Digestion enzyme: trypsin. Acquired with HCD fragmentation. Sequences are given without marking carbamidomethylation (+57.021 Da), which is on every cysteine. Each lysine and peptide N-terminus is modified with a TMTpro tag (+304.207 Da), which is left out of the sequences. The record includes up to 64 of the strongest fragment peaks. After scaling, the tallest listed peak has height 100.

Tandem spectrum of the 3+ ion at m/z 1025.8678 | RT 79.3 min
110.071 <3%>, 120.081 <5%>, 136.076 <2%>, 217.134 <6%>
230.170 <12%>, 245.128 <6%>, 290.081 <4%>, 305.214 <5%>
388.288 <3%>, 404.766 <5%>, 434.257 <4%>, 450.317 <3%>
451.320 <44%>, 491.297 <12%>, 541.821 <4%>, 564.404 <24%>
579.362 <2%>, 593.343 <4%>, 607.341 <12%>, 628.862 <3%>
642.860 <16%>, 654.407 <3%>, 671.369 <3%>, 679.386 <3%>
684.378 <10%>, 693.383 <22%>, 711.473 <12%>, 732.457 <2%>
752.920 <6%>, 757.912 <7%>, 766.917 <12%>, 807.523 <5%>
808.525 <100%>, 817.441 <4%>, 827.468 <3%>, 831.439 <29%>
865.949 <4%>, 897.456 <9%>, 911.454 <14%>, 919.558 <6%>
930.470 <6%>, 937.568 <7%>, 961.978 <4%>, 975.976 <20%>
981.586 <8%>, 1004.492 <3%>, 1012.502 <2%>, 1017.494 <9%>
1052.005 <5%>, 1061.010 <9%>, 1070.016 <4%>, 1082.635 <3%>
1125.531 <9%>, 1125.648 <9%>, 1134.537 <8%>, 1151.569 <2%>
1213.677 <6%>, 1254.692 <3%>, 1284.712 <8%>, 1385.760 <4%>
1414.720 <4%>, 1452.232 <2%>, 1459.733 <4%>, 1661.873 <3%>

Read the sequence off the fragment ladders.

Precursor (3+) at m/z 1025.8678: neutral mass 3074.582 Da.

y series read C-terminus first; origin at water plus a proton (19.018):
y1 451.320: +432.302 = K(+304.21)
y2 564.404: +113.084 = L/I
y3 711.473: +147.069 = F
y4 808.525: +97.052 = P
y5 937.568: +129.043 = E
y7 1125.648: +188.080 = a gap that may be G + M, or S + T (this step gives no order)
y8 1254.692: +129.044 = E
y9 1414.720: +160.028 = C(+57.02)
Intact peptide (MH+) less the final y ion: 1660.87 = a gap that this step does not resolve

b ladder as read from the N-terminus, with a proton (1.007) as the base:
b1 434.257: +433.250 = E with the terminal +304.21
b3 981.586: +547.329 = a gap that may be D + K(+304.21) (this step gives no order)
b4 1082.635: +101.049 = T
b5 1213.677: +131.042 = M
b6 1284.712: +71.035 = A
b7 1385.760: +101.048 = T
b9 1661.873: +276.113 = a gap that may be E + F (this step gives no order)

Result: E<gap 547.329>TMAT<gap 276.113>CE<gap 188.080>EPFLK, incomplete where a mass is shown. I and L are not distinguished.

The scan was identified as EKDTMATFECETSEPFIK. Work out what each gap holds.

K[TMTpro]D weighs 547.329, for the gap of 547.329.
FE weighs 276.111, for the gap of 276.113.
TS weighs 188.080, for the gap of 188.080.
Its calculated mass is 3074.576 Da, and the precursor gives 3074.582.

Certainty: 99%
Marked peaks:
* 120.081 = Imm-F
* 217.134 = internal PF-CO
* 245.128 = internal PF
* 290.081 = internal EC
* 305.214 = cleaved tag
* 404.766 = y4²⁺
* 434.257 = b1
* 451.320 = y1
* 491.297 = b3²⁺
* 541.821 = b4²⁺
* 564.404 = y2
* 607.341 = b5²⁺
* 642.860 = b6²⁺
* 684.378 = b7-H2O²⁺
* 693.383 = b7²⁺
* 711.473 = y3
* 757.912 = b8-H2O²⁺
* 766.917 = b8²⁺
* 808.525 = y4
* 831.439 = b9²⁺
* 911.454 = b10²⁺
* 919.558 = y5-H2O
* 937.568 = y5
* 975.976 = b11²⁺
* 981.586 = b3
* 1017.494 = b12-H2O²⁺
* 1061.010 = b13-H2O²⁺
* 1070.016 = b13²⁺
* 1082.635 = b4
* 1125.531 = b14-H2O²⁺
* 1125.648 = y7
* 1134.537 = b14²⁺
* 1213.677 = b5
* 1254.692 = y8
* 1284.712 = b6
* 1385.760 = b7
* 1414.720 = y9
* 1661.873 = b9